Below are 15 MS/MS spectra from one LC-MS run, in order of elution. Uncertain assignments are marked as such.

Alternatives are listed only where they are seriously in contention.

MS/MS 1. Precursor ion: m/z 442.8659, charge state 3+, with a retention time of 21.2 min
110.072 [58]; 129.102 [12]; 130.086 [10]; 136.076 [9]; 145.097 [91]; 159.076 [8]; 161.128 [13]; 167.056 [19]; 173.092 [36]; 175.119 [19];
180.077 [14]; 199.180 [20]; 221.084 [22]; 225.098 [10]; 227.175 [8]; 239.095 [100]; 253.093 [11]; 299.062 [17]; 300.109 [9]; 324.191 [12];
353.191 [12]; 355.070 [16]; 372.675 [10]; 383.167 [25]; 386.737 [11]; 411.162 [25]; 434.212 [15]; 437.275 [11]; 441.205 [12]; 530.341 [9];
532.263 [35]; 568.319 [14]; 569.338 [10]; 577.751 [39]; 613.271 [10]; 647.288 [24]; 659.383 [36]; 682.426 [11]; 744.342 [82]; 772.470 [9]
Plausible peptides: {"TASADHPN[Deamidated]GNWR": "99%"}
Bonds covered: 7 of 11
Protein's organism: Phaffia rhodozyma
Order not fixed by the main ion series: S3-D5, G9-W11
Peak identities: 110.072 (imm H), 145.097 (a2), 159.076 (internal-AS), 173.092 (b2), 175.119 (y1), 225.098 (internal-DH-CO), 253.093 (internal-DH), 372.675 (y6++), 411.162 (internal-SADH), 441.205 (y7++), 532.263 (y4), 577.751 (y10++), 613.271 (y11++), 647.288 (y5), 744.342 (y6)

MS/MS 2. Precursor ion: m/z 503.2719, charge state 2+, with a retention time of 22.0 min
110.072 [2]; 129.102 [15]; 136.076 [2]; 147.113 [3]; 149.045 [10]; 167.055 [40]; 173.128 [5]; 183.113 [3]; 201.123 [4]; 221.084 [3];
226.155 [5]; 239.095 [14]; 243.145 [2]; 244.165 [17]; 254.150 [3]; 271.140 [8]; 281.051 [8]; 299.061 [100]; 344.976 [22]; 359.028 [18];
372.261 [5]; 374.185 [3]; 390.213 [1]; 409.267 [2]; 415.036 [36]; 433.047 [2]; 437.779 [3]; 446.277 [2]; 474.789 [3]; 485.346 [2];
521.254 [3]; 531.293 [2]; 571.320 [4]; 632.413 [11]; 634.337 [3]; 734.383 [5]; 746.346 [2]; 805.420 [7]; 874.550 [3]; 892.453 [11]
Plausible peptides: {"ISAYSSHLK": "95%"}
Bonds covered: 6 of 8
Protein's organism: Phaffia rhodozyma
Order not fixed by the main ion series: S5-H7
Peak identities: 110.072 (imm H), 129.102 (y1-H2O), 136.076 (imm Y), 147.113 (y1), 173.128 (a2), 183.113 (b2-H2O), 201.123 (b2), 244.165 (a3), 254.150 (b3-H2O), 571.320 (y5), 734.383 (y6), 746.346 (b7), 805.420 (y7), 892.453 (y8)

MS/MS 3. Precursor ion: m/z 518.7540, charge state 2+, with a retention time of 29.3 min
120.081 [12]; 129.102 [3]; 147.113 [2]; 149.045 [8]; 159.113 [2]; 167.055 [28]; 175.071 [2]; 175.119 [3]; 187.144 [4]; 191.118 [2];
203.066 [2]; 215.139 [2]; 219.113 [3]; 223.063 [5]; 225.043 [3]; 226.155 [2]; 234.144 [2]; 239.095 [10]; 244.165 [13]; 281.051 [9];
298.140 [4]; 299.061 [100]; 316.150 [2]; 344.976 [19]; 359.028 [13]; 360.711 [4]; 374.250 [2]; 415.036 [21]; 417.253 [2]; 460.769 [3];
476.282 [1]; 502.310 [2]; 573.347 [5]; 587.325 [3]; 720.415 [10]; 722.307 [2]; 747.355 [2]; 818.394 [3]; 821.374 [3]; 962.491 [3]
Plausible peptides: {"FAAC[Carbamidomethyl]GQINR": "75%", "something else": "25%"}
Peak identities: 120.081 (imm F), 175.119 (y1), 191.118 (a2), 219.113 (b2), 587.325 (y5), 747.355 (y6), 818.394 (y7)

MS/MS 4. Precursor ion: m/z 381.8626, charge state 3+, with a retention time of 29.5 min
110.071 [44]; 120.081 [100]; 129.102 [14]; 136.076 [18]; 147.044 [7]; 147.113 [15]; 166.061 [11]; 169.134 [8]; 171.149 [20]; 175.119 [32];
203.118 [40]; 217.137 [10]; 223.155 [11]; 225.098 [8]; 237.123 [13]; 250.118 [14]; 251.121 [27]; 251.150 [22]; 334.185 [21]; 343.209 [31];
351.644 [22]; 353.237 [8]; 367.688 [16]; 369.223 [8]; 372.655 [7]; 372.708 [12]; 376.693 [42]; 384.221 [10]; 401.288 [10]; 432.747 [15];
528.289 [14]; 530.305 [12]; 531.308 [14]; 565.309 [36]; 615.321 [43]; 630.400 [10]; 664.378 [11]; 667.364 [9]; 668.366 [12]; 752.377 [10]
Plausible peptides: {"FMIHSGQPAR": "99%"}
Bonds covered: 5 of 9
Protein's organism: Phaffia rhodozyma
Order not fixed by the main ion series: F1-I3, G6-Q7, P8-A9
Peak identities: 110.071 (imm H), 120.081 (imm F), 175.119 (y1), 223.155 (internal-IH-CO), 225.098 (internal-HS), 251.121 (a2), 251.150 (internal-IH), 343.209 (y3), 367.688 (y7-H2O++), 376.693 (y7++), 528.289 (y5), 615.321 (y6), 752.377 (y7)

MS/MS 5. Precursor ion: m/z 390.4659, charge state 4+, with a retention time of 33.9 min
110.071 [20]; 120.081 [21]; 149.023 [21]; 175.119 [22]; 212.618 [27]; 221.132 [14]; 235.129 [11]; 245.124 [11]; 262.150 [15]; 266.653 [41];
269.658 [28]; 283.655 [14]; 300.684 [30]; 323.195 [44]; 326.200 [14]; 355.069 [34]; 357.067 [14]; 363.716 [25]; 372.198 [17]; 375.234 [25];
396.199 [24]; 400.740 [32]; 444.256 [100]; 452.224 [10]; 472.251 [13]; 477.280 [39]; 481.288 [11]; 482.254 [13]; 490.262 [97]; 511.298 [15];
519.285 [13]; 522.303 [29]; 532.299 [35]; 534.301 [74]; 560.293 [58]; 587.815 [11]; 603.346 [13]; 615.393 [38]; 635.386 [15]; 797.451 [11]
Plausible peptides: {"IAAQHHQHLFSLR as its M+1 isotope": "95%"}
Bonds covered: 7 of 12
Protein's organism: Phaffia rhodozyma
Order not fixed by the main ion series: A2-Q4, H6-H8, S11-L12
Peak identities: 110.071 (imm H), 120.081 (imm F), 175.119 (y1), 375.234 (y3), 482.254 (y12+++), 519.285 (y8++), 522.303 (y4), 587.815 (y9++), 635.386 (y5)

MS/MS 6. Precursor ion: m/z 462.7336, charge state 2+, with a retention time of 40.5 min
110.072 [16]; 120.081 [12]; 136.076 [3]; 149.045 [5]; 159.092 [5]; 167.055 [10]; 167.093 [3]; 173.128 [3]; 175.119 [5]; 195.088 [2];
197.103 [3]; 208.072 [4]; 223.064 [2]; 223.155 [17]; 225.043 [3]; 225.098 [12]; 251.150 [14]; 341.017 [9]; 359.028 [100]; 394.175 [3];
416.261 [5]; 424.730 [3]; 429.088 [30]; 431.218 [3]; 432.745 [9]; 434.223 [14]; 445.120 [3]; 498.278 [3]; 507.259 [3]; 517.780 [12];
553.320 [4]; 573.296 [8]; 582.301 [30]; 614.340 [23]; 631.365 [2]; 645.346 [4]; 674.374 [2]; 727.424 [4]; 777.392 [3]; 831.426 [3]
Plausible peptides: {"FGNVLSC[Carbamidomethyl]K": "65%", "something else": "35%"}
Peak identities: 120.081 (imm F), 394.175 (y3), 507.259 (y4), 777.392 (y7)

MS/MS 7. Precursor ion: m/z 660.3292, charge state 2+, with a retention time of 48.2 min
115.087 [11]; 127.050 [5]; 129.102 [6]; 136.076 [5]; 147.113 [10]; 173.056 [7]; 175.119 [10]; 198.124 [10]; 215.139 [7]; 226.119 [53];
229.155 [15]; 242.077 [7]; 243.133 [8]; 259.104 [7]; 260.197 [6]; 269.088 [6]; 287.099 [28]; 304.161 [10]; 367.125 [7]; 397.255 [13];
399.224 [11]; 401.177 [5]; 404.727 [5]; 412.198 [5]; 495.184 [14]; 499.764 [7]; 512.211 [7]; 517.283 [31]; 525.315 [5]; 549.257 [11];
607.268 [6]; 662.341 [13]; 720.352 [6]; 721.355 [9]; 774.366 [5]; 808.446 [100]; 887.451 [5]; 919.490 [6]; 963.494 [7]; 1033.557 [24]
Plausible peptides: {"N[Deamidated]GNPQPWQHIK": "98%"}
Bonds covered: 7 of 10
Protein's organism: Phaffia rhodozyma
Order not fixed by the main ion series: N1-G2, P4-Q5, P6-W7
Peak identities: 129.102 (y1-H2O), 147.113 (y1), 173.056 (b2), 198.124 (internal-PQ-CO), 226.119 (internal-PQ), 259.104 (a3), 260.197 (y2), 269.088 (b3-H2O), 287.099 (b3), 367.125 (b4-NH3), 397.255 (y3), 404.727 (y6++), 412.198 (internal-QPW), 495.184 (b5-NH3), 512.211 (b5), 517.283 (y8++), 525.315 (y4), 549.257 (internal-PWQH), 662.341 (internal-PWQHI), 774.366 (internal-PQPWQH), 808.446 (y6), 1033.557 (y8)

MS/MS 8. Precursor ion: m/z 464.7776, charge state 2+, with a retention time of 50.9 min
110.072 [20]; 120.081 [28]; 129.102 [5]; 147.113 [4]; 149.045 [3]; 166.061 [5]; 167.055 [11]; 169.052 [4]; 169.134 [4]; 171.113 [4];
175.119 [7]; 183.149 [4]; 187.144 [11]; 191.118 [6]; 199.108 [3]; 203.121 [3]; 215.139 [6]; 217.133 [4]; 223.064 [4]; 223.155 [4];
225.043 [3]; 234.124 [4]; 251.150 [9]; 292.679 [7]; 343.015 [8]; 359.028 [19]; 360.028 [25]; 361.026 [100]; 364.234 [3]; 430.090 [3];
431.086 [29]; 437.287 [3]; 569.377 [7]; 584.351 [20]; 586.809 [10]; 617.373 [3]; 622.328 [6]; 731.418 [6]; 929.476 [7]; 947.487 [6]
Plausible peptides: {"VMQPLLAR as its M+1 isotope": "40%", "something else": "60%"}
Peak identities: 175.119 (y1), 203.121 (a2), 569.377 (y5)

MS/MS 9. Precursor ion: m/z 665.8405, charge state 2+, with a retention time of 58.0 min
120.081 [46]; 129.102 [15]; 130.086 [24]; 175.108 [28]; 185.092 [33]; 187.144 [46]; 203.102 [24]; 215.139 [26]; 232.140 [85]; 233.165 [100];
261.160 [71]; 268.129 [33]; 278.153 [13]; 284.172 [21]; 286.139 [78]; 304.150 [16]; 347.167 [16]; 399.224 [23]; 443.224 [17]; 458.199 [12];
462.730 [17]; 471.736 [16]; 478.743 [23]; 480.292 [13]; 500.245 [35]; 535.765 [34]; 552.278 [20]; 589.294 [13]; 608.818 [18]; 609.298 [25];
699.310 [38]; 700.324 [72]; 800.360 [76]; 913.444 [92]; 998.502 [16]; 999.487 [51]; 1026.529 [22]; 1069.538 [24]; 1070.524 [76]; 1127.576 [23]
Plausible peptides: {"TTTILTGNSYMK as its M+1 isotope": "99%"}
Bonds covered: 6 of 11
Protein's organism: Phaffia rhodozyma
Order not fixed by the main ion series: G7-Y10, M11-K12
Peak identities: 129.102 (y1-H2O), 130.086 (y1-NH3), 175.108 (a2), 185.092 (b2-H2O), 203.102 (b2), 278.153 (y2), 286.139 (b3-H2O), 304.150 (b3), 399.224 (b4-H2O), 699.310 (y6), 800.360 (y7), 913.444 (y8), 1026.529 (y9), 1127.576 (y10)

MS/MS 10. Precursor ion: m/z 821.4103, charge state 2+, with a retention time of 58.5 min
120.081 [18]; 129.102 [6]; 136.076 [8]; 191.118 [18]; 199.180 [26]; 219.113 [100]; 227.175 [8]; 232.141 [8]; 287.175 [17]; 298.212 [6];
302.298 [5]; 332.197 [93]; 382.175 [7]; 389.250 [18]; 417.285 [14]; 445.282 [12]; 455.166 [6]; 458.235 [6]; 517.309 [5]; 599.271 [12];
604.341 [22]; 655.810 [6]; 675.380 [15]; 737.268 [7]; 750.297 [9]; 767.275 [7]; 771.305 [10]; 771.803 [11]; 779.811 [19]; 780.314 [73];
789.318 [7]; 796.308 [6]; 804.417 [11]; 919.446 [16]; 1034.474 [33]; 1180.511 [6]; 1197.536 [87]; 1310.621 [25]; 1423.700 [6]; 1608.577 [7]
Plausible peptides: {"FALIYDDEASQK[GG]K": "98%"}
Bonds covered: 10 of 12
Protein's organism: Phaffia rhodozyma
Order not fixed by the main ion series: F1-A2, K12-K13
Peak identities: 120.081 (imm F), 129.102 (y1-H2O), 136.076 (imm Y), 191.118 (a2), 199.180 (internal-LI-CO), 219.113 (b2), 227.175 (internal-LI), 298.212 (internal-ALI), 332.197 (b3), 389.250 (y2), 417.285 (a4), 445.282 (b4), 458.235 (internal-SQK[GG]), 517.309 (y3), 599.271 (y9++), 604.341 (y4), 655.810 (y10++), 675.380 (y5), 804.417 (y6), 919.446 (y7), 1034.474 (y8), 1180.511 (y9-NH3), 1197.536 (y9), 1310.621 (y10), 1423.700 (y11)

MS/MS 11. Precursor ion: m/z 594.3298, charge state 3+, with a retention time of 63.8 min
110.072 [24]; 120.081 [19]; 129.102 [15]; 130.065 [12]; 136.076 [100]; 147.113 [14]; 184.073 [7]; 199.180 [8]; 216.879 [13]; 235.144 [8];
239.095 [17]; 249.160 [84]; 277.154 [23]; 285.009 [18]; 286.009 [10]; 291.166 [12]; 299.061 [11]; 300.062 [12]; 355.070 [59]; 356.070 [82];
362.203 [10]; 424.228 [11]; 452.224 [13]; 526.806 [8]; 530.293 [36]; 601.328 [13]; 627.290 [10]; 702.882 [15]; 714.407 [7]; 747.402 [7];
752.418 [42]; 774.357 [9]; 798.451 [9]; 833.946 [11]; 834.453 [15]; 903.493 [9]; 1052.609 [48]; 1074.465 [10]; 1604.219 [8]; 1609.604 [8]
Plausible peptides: {"LYVNTHPQLLAPAAGSK as its M+1 isotope": "99%"}
Bonds covered: 10 of 16
Protein's organism: Phaffia rhodozyma
Order not fixed by the main ion series: N4-H6, P7-L9, P12-A13, G15-S16
Peak identities: 110.072 (imm H), 129.102 (y1-H2O), 136.076 (imm Y), 147.113 (y1), 249.160 (a2), 277.154 (b2), 291.166 (y3), 362.203 (y4), 452.224 (internal-VNTH), 526.806 (y11++), 530.293 (y6), 601.328 (y7), 702.882 (y14++), 714.407 (y8), 752.418 (y15++), 833.946 (y16++), 834.453 (y16++ isotope), 1052.609 (y11)

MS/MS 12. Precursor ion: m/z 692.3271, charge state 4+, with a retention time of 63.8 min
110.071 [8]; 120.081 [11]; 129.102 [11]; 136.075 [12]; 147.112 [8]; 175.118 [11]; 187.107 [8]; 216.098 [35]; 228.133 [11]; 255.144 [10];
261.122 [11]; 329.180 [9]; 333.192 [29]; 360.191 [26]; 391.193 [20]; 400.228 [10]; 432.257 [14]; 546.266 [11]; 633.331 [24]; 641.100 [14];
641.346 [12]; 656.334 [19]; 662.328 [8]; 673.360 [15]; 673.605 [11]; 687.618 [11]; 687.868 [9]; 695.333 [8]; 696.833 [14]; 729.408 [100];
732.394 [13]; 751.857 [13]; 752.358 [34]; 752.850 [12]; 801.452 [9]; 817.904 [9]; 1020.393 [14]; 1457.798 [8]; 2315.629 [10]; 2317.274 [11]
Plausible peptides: {"LNSDEQMSDLIQSDDTK[GG]VK[GG]SER": "40%", "something else": "60%"}
Peak identities: 175.118 (y1), 228.133 (b2), 329.180 (internal-IQS), 391.193 (y3), 633.331 (y4), 696.833 (y10++), 732.394 (y5), 751.857 (y11-H2O++), 752.358 (y11-NH3++), 1020.393 (b9)

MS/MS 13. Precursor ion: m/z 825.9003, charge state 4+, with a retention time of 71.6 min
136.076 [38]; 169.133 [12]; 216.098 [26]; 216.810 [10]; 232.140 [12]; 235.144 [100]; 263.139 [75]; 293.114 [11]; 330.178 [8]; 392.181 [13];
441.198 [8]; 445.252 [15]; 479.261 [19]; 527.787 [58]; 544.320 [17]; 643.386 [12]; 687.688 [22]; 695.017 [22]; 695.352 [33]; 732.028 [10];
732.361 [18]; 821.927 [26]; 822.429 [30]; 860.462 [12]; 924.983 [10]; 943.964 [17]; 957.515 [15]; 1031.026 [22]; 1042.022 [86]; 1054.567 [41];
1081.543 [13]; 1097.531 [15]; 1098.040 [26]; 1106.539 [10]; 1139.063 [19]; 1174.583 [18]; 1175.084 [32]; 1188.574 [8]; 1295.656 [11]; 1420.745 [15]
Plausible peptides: {"TNSTSTSSSVADTPDVK[GG]SDAAEILHENRPR as its M+1 isotope": "60%", "something else": "40%"}
Peak identities: 216.098 (b2), 687.688 (y17+++), 924.983 (y15++), 1031.026 (y17++), 1081.543 (y18++), 1139.063 (y19++), 1174.583 (y20++), 1175.084 (y20++ isotope)

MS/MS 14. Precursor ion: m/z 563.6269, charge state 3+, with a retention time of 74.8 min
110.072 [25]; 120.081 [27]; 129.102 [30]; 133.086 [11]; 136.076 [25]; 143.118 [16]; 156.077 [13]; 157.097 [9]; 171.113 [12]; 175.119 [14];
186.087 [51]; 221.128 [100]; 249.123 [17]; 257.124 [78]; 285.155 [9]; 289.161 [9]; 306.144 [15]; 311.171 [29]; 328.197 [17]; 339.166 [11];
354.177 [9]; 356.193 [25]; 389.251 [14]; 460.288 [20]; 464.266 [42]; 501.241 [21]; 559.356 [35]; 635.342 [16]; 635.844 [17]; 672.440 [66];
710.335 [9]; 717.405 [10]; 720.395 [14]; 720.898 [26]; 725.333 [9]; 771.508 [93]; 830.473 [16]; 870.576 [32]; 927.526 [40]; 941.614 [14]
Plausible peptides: {"HPNVVIGYVAQHAFH": "40%", "something else": "60%"}
Peak identities: 110.072 (imm H), 120.081 (imm F), 136.076 (imm Y), 156.077 (y1), 710.335 (y6), 717.405 (b7)

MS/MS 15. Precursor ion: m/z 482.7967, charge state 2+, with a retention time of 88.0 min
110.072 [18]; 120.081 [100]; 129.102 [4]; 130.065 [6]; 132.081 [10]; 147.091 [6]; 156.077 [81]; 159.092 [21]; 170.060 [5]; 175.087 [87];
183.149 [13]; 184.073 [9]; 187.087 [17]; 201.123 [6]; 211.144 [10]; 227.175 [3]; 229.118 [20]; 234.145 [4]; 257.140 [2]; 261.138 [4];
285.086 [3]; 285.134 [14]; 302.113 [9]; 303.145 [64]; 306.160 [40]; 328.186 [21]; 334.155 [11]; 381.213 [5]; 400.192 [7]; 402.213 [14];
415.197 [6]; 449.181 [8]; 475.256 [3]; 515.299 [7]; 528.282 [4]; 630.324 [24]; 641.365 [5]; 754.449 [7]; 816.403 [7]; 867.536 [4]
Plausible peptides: {"PLILFFSK": "95%"}
Bonds covered: 6 of 7
Protein's organism: Phaffia rhodozyma
Order not fixed by the main ion series: S7-K8
Peak identities: 120.081 (imm F), 129.102 (y1-H2O), 183.149 (a2), 211.144 (b2), 234.145 (y2), 381.213 (y3), 528.282 (y4), 641.365 (y5), 754.449 (y6), 867.536 (y7)

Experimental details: Material from Phaffia rhodozyma was analysed. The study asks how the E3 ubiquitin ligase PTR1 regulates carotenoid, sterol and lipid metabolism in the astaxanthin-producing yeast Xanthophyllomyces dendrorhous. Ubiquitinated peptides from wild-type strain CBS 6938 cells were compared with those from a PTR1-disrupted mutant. Recorded for this sample: strain: CBS 6938; genotype: wild type; material: cells; time: 12 h culture; extract: K-ε-GG ubiquitin remnant peptide enrichment. Proteins were proteolysed with trypsin. The fragmentation method was HCD, and the measurements were made on Q Exactive HF-X.